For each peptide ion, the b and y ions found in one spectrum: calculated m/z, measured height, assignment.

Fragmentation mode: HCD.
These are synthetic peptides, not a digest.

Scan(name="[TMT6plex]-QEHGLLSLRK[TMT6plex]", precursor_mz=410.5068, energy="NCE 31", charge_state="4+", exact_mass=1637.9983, peaks=[(312.669,25.0,"b3++"),(323.234,1.0,"y3++"),(341.180,22.0,"b4++"),(358.229,14.0,"b1+"),(366.750,4.0,"y4++"),(376.276,10.0,"y1+"),(384.919,10.0,"y8+++"),(397.722,8.0,"b5++"),(421.917,3.0,"b9+++"),(423.292,18.0,"y5++"),(454.264,3.0,"b6++"),(479.834,18.0,"y6++"),(487.271,42.0,"b2+"),(497.780,2.0,"b7++"),(508.345,100.0,"y7++"),(576.874,8.0,"y8++"),(624.330,2.0,"b3+"),(641.396,4.0,"y9++"),(681.352,3.0,"b4+")])

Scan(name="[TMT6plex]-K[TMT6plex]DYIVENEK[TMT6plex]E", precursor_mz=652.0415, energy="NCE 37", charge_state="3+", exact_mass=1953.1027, peaks=[(294.218,4.3,"b1++"),(351.731,100.0,"b2++"),(433.263,46.8,"b3++"),(489.805,39.4,"b4++"),(505.318,17.0,"y2+"),(539.339,23.4,"b5++"),(587.428,2.1,"b1+"),(603.860,18.1,"b6++"),(634.361,7.4,"y3+"),(660.882,7.4,"b7++"),(702.455,6.4,"b2+"),(725.403,5.3,"b8++"),(748.404,18.1,"y4+"),(865.518,6.4,"b3+"),(877.446,16.0,"y5+"),(976.515,12.8,"y6+"),(978.602,5.3,"b4+"),(1077.671,3.2,"b5+"),(1089.599,3.2,"y7+"),(1206.714,2.1,"b6+"),(1252.662,7.4,"y8+"),(1367.689,1.1,"y9+")])

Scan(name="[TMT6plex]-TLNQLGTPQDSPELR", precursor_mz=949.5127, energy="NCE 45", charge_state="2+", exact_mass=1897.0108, peaks=[(175.119,90.0,"y1+"),(288.203,90.0,"y2+"),(331.218,100.0,"b1+"),(417.246,3.0,"y3+"),(444.302,42.0,"b2+"),(514.298,23.0,"y4+"),(558.345,59.0,"b3+"),(601.330,83.0,"y5+"),(686.403,40.0,"b4+"),(716.357,3.0,"y6+"),(799.488,11.0,"b5+"),(856.509,13.0,"b6+"),(941.469,7.0,"y8+"),(957.557,4.0,"b7+"),(1099.538,3.0,"y10+"),(1212.622,1.0,"y11+")])

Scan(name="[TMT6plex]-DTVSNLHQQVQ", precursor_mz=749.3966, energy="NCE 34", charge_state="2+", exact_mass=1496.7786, peaks=[(147.076,23.0,"y1+"),(246.145,9.0,"y2+"),(345.197,19.0,"b1+"),(374.203,2.0,"y3+"),(446.245,14.0,"b2+"),(498.769,63.0,"b7++"),(502.262,2.0,"y4+"),(545.313,20.0,"b3+"),(562.799,100.0,"b8++"),(626.828,68.0,"b9++"),(632.345,17.0,"b4+"),(639.321,7.0,"y5+"),(676.362,19.0,"b10++"),(746.388,91.0,"b5+"),(859.472,100.0,"b6+"),(996.531,18.0,"b7+"),(1124.590,3.0,"b8+")])

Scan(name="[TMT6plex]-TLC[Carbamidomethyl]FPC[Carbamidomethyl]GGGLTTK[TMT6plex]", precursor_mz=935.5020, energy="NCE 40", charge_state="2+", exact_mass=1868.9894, peaks=[(331.218,98.0,"b1+"),(376.276,48.0,"y1+"),(444.302,63.0,"b2+"),(477.323,32.0,"y2+"),(578.371,34.0,"y3+"),(604.333,100.0,"b3+"),(691.455,7.0,"y4+"),(748.477,9.0,"y5+"),(751.401,26.0,"b4+"),(805.498,9.0,"y6+"),(848.454,1.0,"b5+"),(862.520,18.0,"y7+"),(1008.484,4.0,"b6+"),(1022.550,9.0,"y8+"),(1065.506,2.0,"b7+"),(1119.603,25.0,"y9+"),(1122.527,2.0,"b8+"),(1179.549,4.0,"b9+"),(1266.671,4.0,"y10+"),(1292.633,2.0,"b10+"),(1426.702,1.0,"y11+")])

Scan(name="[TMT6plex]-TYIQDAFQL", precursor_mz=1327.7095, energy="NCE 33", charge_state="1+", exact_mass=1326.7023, peaks=[(260.160,1.0,"y2+"),(331.218,23.0,"b1+"),(494.281,49.0,"b2+"),(607.365,47.0,"b3+"),(735.424,28.0,"b4+"),(850.451,100.0,"b5+"),(921.488,47.0,"b6+"),(1068.556,28.0,"b7+"),(1196.615,17.0,"b8+")])

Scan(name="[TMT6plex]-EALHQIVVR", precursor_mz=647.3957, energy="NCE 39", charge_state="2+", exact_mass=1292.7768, peaks=[(175.119,52.0,"y1+"),(274.187,3.0,"y2+"),(340.700,18.0,"b4++"),(359.213,23.0,"b1+"),(373.256,6.0,"y3+"),(376.232,4.0,"y6++"),(404.729,100.0,"b5++"),(430.250,26.0,"b2+"),(461.271,37.0,"b6++"),(486.340,9.0,"y4+"),(510.806,15.0,"b7++"),(543.334,25.0,"b3+"),(614.398,11.0,"y5+"),(680.393,27.0,"b4+"),(751.457,18.0,"y6+"),(808.451,20.0,"b5+"),(864.541,10.0,"y7+"),(921.536,10.0,"b6+"),(935.578,30.0,"y8+"),(1020.604,8.0,"b7+")])

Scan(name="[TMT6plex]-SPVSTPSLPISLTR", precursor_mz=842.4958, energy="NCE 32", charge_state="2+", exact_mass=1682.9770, peaks=[(175.119,20.0,"y1+"),(276.167,3.0,"y2+"),(317.202,100.0,"b1+"),(389.251,2.0,"y3+"),(414.255,1.0,"b2+"),(476.283,5.0,"y4+"),(492.298,2.0,"y9++"),(513.323,19.0,"b3+"),(600.355,20.0,"b4+"),(684.398,8.0,"y13++"),(686.420,19.0,"y6+"),(701.403,32.0,"b5+"),(799.504,3.0,"y7+"),(885.488,10.0,"b7+"),(983.588,60.0,"y9+"),(998.572,29.0,"b8+"),(1084.636,15.0,"y10+"),(1171.668,30.0,"y11+"),(1208.709,5.0,"b10+"),(1270.737,6.0,"y12+"),(1295.741,2.0,"b11+"),(1367.789,86.0,"y13+"),(1408.825,2.0,"b12+"),(1509.873,6.0,"b13+")])

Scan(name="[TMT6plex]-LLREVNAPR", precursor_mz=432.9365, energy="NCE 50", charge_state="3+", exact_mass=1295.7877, peaks=[(175.119,71.0,"y1+"),(272.172,33.0,"y2+"),(306.723,22.0,"b3++"),(343.209,13.0,"y3+"),(343.254,100.0,"b1+"),(371.245,17.0,"b4++"),(420.779,2.0,"b5++"),(456.338,31.0,"b2+"),(457.252,19.0,"y4+"),(477.800,4.0,"b6++"),(556.320,14.0,"y5+"),(685.363,8.0,"y6+")])

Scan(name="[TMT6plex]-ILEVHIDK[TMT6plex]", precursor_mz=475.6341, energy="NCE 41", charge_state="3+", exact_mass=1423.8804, peaks=[(343.254,29.0,"b1+"),(371.226,6.0,"y4++"),(376.276,46.0,"y1+"),(411.258,3.0,"b5++"),(456.338,30.0,"b2+"),(491.303,44.0,"y2+"),(585.381,100.0,"b3+"),(604.387,33.0,"y3+"),(684.449,31.0,"b4+"),(741.446,5.0,"y4+"),(821.508,2.0,"b5+")])

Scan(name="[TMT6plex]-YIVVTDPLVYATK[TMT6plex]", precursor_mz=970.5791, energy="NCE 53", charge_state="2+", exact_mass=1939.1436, peaks=[(376.276,9.0,"y1+"),(393.234,100.0,"b1+"),(477.323,7.0,"y2+"),(506.318,45.0,"b2+"),(548.361,3.0,"y3+"),(605.386,20.0,"b3+"),(704.454,4.0,"b4+"),(711.424,2.0,"y4+"),(920.529,3.0,"b6+")])

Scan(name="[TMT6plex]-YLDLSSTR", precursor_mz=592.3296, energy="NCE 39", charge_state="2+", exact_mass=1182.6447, peaks=[(175.119,70.0,"y1+"),(276.167,5.0,"y2+"),(363.199,5.0,"y3+"),(393.234,35.0,"b1+"),(506.318,19.0,"b2+"),(563.315,100.0,"y5+"),(621.345,100.0,"b3+"),(678.342,10.0,"y6+"),(734.429,19.0,"b4+"),(791.426,25.0,"y7+"),(821.461,18.0,"b5+"),(908.493,11.0,"b6+")])

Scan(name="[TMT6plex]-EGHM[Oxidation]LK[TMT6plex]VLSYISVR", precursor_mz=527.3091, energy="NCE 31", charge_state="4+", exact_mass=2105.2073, peaks=[(175.119,16.7,"y1+"),(277.150,42.6,"b3++"),(350.668,51.9,"b4++"),(359.213,5.6,"b1+"),(361.219,20.4,"y3+"),(390.895,83.3,"b6+++"),(407.210,13.0,"b5++"),(416.234,9.3,"b2+"),(423.918,100.0,"b7+++"),(461.613,37.0,"b8+++"),(474.303,20.4,"y4+"),(490.623,9.3,"b9+++"),(553.293,29.6,"b3+"),(564.334,1.9,"y12+++"),(582.672,1.9,"b11+++"),(583.341,3.7,"y13+++"),(585.839,3.7,"b6++"),(611.683,1.9,"b12+++"),(635.373,5.6,"b7++"),(637.367,25.9,"y5+"),(647.408,44.4,"y9++"),(691.915,3.7,"b8++"),(703.950,44.4,"y10++"),(724.399,98.1,"y6+"),(735.431,3.7,"b9++"),(777.468,16.7,"y11++"),(816.963,1.9,"b10++"),(837.483,46.3,"y7+"),(936.551,24.1,"y8+")])

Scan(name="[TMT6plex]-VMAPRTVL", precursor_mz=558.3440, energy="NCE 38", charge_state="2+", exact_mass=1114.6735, peaks=[(132.102,8.0,"y1+"),(231.170,17.0,"y2+"),(329.239,49.0,"b1+"),(392.739,49.0,"b5++"),(443.263,21.0,"b6++"),(460.279,38.0,"b2+"),(492.797,21.0,"b7++"),(531.316,100.0,"b3+"),(585.372,18.0,"y5+"),(628.369,5.0,"b4+"),(656.409,16.0,"y6+"),(787.449,53.0,"y7+")])